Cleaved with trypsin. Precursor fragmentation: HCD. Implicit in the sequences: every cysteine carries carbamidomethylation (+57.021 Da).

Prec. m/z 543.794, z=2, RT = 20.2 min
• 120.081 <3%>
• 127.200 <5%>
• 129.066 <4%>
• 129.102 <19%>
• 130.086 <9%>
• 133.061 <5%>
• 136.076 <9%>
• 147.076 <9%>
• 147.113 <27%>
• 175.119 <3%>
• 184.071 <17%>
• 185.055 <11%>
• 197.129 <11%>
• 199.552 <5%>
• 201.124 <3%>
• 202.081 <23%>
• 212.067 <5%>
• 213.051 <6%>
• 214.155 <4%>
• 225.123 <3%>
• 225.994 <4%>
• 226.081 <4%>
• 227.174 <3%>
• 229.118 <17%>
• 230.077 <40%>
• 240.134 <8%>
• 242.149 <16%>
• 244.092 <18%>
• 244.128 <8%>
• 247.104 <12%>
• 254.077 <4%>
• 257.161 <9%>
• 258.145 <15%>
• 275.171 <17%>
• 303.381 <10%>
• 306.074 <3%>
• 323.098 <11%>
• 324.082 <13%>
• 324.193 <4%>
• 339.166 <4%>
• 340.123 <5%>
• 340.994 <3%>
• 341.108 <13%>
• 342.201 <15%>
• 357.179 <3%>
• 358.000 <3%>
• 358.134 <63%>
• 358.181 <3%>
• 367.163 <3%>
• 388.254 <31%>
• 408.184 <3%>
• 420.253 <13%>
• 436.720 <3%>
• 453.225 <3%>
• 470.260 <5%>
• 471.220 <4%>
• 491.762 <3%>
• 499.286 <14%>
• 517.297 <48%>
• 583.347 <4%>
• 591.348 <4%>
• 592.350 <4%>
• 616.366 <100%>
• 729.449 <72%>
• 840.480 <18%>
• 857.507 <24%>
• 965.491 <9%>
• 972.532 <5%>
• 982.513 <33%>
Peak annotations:
- 129.10: y1-H2O
- 130.09: y1-NH3
- 147.11: y1
- 201.12: internal VE-CO
- 202.08: a2
- 212.07: b2-H2O
- 213.05: b2-NH3
- 214.16: internal QI-CO
- 229.12: internal VE
- 230.08: b2
- 242.15: internal QI
- 244.09: internal DQ
- 257.16: y2-H2O
- 258.15: y2-NH3
- 275.17: y2
- 324.19: internal IVE-H2O
- 340.12: b3-H2O
- 341.11: b3-NH3
- 342.20: internal IVE
- 357.18: internal DQI
- 358.13: b3
- 388.25: y3
- 420.25: y7-H2O++
- 470.26: internal QIVE
- 471.22: b4
- 499.29: y4-H2O
- 517.30: y4
- 616.37: y5
- 729.45: y6
- 840.48: y7-NH3
- 857.51: y7
- 972.53: y8
Best match: NDQIVELQK
Probability: 99%
Close rivals: none
PTMs: none
Elemental formula: C46H79N13O17
Neutral mass: 1085.573 Da
Stretches of unproven order: none